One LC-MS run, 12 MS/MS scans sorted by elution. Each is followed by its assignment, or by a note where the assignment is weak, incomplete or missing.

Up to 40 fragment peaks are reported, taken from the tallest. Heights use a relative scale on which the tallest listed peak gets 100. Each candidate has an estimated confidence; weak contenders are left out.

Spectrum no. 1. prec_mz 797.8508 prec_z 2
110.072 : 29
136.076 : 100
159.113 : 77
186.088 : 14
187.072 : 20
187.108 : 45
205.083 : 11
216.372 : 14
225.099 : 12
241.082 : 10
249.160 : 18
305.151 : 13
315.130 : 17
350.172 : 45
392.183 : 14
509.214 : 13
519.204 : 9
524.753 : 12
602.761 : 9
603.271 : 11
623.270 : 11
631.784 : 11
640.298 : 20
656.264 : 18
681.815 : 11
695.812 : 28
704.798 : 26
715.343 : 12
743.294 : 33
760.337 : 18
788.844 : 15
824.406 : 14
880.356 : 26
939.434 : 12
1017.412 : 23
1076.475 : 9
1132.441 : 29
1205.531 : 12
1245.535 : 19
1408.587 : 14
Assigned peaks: 136.076 imm Y, 159.113 a2, 187.108 b2, 350.172 b3, 743.294 y7, 110.072 imm H, 1132.441 y10, 695.812 b12^2, 880.356 y8, 704.798 y12^2, 1017.412 y9, 187.072 y2-18, 1245.535 y11, 656.264 y6, 760.337 b13^2, 315.130 y3-18, 788.844 prec-18^2, 1408.587 y12, 392.183 internal YID, 186.088 internal GQ, 509.214 y9^2, 939.434 b8, 715.343 b6, 225.099 internal HS, 1205.531 b10, 631.784 b11^2, 603.271 b10^2, 205.083 y2, 623.270 y11^2, 519.204 y5
Possible identities:
1) SVYIDHHSHEGQEG, high

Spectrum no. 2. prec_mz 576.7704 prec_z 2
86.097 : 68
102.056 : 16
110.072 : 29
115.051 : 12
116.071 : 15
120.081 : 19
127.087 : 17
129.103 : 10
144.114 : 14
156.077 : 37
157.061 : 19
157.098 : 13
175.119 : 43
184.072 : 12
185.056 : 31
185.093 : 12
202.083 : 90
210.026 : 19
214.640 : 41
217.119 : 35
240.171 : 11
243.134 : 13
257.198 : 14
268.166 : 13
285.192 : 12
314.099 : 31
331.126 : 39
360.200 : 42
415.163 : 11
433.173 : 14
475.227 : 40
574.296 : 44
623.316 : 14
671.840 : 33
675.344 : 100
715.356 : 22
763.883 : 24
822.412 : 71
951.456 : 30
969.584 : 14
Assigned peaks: 675.344 y6, 202.083 b2, 822.412 y7, 574.296 y5, 175.119 y1, 360.200 y3, 475.227 y4, 331.126 b3, 185.056 b2-17, 314.099 b3-17, 951.456 y8, 120.081 imm F, 102.056 imm E, 184.072 b2-18
Possible identities:
1) SNEFTVDNAR, high

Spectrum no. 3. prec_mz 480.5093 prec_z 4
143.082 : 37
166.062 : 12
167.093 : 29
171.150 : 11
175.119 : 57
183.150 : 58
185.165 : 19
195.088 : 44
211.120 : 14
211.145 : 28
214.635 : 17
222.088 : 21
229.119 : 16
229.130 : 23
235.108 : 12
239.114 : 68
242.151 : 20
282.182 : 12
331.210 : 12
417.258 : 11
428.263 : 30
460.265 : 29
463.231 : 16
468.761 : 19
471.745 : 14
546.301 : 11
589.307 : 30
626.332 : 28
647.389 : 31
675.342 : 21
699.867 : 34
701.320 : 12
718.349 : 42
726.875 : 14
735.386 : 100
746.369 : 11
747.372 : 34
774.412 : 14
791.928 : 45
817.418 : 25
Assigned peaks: 735.386 y13^2, 239.114 b2, 183.150 internal PL-28, 175.119 y1, 791.928 y14^2, 699.867 y12^2, 428.263 y4, 211.145 internal PL, 626.332 y11^2, 468.761 y8^2, 214.635 y4^2, 229.119 internal ID, 726.875 y13-17^2, 211.120 a2, 331.210 y3, 282.182 internal PLA, 235.108 internal FS
Possible identities:
1) THPLAFSIDRTNHPVGR via the M+1 peak, high

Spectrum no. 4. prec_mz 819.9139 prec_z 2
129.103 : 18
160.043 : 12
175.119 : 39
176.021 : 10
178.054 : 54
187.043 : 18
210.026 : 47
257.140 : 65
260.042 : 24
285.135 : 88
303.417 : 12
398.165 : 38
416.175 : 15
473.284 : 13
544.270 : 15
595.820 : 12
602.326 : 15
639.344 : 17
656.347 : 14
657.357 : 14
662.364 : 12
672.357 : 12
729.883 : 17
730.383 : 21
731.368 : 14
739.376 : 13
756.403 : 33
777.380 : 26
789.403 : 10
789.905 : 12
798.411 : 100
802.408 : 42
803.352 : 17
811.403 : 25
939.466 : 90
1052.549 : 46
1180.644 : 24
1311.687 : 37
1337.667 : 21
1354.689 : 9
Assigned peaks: 939.466 y8, 285.135 b2, 257.140 a2, 1052.549 y9, 802.408 y7, 175.119 y1, 398.165 b3-18, 811.403 prec-17^2, 1337.667 y11-17, 602.326 y5, 416.175 b3, 731.368 y6, 473.284 y4, 1354.689 y11
Possible identities:
1) HFMK[Carbamyl]IHAEEQGLR, fairly high

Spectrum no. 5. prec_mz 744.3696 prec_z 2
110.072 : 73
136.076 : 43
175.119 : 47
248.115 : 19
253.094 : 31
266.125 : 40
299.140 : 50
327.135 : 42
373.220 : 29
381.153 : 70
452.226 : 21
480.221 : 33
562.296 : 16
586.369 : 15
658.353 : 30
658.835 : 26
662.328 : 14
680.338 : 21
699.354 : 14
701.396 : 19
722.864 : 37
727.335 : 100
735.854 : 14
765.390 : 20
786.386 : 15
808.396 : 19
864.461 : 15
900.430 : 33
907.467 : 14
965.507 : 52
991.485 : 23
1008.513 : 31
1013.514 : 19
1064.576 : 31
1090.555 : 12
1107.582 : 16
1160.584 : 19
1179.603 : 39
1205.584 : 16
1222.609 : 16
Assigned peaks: 110.072 imm H, 381.153 b4, 175.119 y1, 266.125 b3, 480.221 b5, 1008.513 y8, 253.094 internal HD, 991.485 y8-17, 452.226 a5, 680.338 b7, 808.396 y6, 248.115 b3-18, 1222.609 y10, 1205.584 y10-17, 1107.582 y9, 907.467 y7, 662.328 b7-18, 735.854 prec-17^2, 1090.555 y9-17
Possible identities:
1) AGHDVTVFEK[Carbamyl]ADR, medium

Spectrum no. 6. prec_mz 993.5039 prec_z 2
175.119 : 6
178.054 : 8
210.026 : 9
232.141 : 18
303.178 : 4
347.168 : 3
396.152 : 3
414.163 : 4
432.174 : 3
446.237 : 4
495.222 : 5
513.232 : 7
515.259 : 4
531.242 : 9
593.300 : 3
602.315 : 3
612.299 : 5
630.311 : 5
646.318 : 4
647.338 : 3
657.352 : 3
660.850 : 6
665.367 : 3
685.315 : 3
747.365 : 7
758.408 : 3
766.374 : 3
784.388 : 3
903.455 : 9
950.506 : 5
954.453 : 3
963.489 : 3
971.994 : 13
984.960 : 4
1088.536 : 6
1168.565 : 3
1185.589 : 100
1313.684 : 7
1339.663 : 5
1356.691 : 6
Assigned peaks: 232.141 y2, 531.242 b6, 513.232 b6-18, 175.119 y1, 1356.691 y13, 1339.663 y13-17, 612.299 b7-18, 630.311 b7, 758.408 b8, 602.315 a7
Possible identities:
1) VAGTSDVKPGQGVTAE[Carboxy]VNGR, very low

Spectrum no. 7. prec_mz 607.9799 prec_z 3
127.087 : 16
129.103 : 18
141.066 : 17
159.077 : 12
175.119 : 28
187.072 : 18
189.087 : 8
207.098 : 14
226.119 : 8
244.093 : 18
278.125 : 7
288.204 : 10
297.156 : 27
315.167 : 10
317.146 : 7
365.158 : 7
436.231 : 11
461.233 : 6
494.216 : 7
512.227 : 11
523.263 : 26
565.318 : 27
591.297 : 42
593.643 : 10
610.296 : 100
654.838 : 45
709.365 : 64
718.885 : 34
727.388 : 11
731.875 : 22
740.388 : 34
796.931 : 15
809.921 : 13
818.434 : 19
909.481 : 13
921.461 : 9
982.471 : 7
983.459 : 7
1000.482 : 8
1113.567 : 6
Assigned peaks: 610.296 y5, 709.365 y6, 654.838 y12^2, 740.388 y13^2, 175.119 y1, 523.263 y4, 731.875 y13-17^2, 818.434 y15^2, 244.093 b3, 187.072 b2, 809.921 y15-17^2, 909.481 y8, 159.077 a2, 436.231 y3, 727.388 b7, 1000.482 b10, 983.459 b10-17, 982.471 b10-18, 1113.567 b11
Possible identities:
1) ADGVK[Carbamyl]GRADSIVSSFNR, fairly high

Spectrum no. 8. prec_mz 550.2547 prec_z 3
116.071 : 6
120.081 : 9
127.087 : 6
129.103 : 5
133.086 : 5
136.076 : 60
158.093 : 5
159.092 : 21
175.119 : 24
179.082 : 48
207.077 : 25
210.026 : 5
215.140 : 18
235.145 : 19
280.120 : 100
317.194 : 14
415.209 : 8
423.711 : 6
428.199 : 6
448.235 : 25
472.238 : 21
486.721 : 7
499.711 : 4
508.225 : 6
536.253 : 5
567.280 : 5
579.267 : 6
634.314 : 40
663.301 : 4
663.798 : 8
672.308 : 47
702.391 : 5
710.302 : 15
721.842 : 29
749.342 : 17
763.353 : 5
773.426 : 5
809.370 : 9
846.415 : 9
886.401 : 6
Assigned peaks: 136.076 imm Y, 179.082 a1, 672.308 y10^2, 634.314 y5, 721.842 y11^2, 448.235 y4, 207.077 b1, 175.119 y1, 159.092 imm W, 749.342 y6, 317.194 y3, 663.798 y10-17^2, 508.225 b7^2, 579.267 y9^2, 886.401 y7, 158.093 y1-17, 763.353 b5, 663.301 y10-18^2, 499.711 b7-17^2
Possible identities:
1) [Carbamyl]-YVWRDHDWMAAR, fairly high

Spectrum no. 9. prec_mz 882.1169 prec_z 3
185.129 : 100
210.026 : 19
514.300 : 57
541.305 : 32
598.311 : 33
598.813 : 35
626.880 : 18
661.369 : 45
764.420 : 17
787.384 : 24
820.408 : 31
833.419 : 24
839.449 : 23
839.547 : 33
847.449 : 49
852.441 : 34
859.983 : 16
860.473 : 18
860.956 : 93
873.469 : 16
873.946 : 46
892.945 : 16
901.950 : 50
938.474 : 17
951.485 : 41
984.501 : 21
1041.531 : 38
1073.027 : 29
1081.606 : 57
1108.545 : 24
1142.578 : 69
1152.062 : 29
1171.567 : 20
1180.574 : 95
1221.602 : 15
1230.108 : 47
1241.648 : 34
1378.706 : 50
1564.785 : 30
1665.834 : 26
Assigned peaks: 185.129 b2, 1180.574 y20^2, 1142.578 y9, 514.300 y4, 901.950 y14^2, 1378.706 y11, 847.449 y6, 1230.108 y21^2, 661.369 y5, 951.485 y15^2, 1041.531 y8, 1241.648 y10, 820.408 y21^3, 1564.785 y12, 1152.062 y19^2, 1073.027 y17^2, 1665.834 y13, 1108.545 y18^2, 787.384 y20^3, 833.419 y13^2, 984.501 y7, 1171.567 y20-18^2, 892.945 y14-18^2, 1221.602 y21-17^2
Possible identities:
1) ALVGSANEVHTWHVTGHWFPLER via the M+1 peak, high

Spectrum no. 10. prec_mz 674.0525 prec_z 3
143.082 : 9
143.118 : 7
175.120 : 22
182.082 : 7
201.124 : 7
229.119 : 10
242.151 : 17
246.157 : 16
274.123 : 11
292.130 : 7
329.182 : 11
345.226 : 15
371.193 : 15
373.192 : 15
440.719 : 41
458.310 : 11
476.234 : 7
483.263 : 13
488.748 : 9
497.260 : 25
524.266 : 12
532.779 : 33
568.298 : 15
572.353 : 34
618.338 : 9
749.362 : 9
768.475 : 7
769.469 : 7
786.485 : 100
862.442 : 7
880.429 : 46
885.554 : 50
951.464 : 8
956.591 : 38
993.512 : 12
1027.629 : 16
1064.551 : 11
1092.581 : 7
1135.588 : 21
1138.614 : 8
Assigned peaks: 786.485 y7, 885.554 y8, 880.429 b8, 440.719 b8^2, 956.591 y9, 572.353 y5, 532.779 b10^2, 497.260 b9^2, 175.120 y1, 1135.588 b11, 242.151 internal AAV, 246.157 y2, 1027.629 y10, 345.226 y3, 568.298 b11^2, 371.193 internal DLAA, 524.266 b10-17^2, 993.512 b9, 458.310 y4, 1064.551 b10, 329.182 internal LTN, 229.119 internal DL, 488.748 b9-17^2, 143.082 internal AA, 201.124 internal DL-28, 768.475 y7-18
Possible identities:
1) LK[Carbamyl]HANASDLAAVLTNLVAR, medium
2) [Carbamyl]-LKHANASDLAAVLTNLVAR, very low
Same sequence; the site is what is uncertain.

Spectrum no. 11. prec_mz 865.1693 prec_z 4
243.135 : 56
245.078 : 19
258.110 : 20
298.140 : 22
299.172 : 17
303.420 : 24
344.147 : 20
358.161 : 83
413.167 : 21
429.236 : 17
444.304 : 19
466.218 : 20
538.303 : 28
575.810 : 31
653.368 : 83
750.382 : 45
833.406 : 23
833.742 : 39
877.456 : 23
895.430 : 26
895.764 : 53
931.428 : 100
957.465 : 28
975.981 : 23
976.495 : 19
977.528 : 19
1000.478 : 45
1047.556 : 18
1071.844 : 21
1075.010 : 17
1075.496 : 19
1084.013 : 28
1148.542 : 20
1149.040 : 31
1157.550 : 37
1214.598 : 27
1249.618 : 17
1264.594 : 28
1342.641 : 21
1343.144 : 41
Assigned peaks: 358.161 b3, 243.135 b2, 895.764 y22^3 iso1, 1000.478 y25^3, 1343.144 y22^2 iso1, 833.742 y20^3 iso1, 1157.550 y18^2, 1149.040 y18-17^2, 575.810 y9^2, 1084.013 y17^2, 957.465 y24^3, 895.430 y22^3, 833.406 y20^3, 975.981 y15^2, 1342.641 y22^2, 1071.844 y27^3, 344.147 internal EDV, 1148.542 y18-18^2, 258.110 internal EQ, 245.078 internal ED, 976.495 y8-18, 444.304 y3, 1075.496 y17-17^2, 1249.618 y20^2, 1075.010 y17-18^2
Possible identities:
1) IEDVESVADALFSEWEQELDRYSNADLRR via the M+2 peak, fairly high

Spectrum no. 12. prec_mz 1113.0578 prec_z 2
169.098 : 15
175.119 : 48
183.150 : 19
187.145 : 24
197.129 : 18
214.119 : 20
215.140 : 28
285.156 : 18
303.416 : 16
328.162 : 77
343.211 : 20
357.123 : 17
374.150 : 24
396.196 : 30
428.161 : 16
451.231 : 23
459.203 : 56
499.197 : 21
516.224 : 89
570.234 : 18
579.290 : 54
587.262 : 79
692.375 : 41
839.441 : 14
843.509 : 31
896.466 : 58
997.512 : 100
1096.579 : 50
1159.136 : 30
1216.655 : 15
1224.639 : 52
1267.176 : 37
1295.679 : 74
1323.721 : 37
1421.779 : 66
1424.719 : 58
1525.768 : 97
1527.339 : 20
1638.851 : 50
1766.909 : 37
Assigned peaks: 997.512 y9, 1525.768 y14, 516.224 b5, 587.262 b6, 328.162 b3, 1295.679 y12, 896.466 y8, 1424.719 y13, 459.203 b4, 579.290 y5, 1224.639 y11, 1096.579 y10, 1638.851 y15, 175.119 y1, 692.375 y6, 1766.909 y17, 215.140 internal LT, 374.150 internal ANMG, 187.145 internal LT-28, 451.231 y3, 499.197 b5-17, 214.119 b2, 197.129 internal LT-18, 570.234 b6-17, 839.441 y7
Possible identities:
1) [Carbamyl]-VANMGALTEAQVTGFLGAFER, fairly high

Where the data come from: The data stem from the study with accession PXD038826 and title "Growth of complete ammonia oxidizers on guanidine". The material is from Candidatus Nitrospira inopinata. Enzymatic digestion was performed using trypsin. Note that the data were acquired on Q Exactive HF with HCD fragmentation.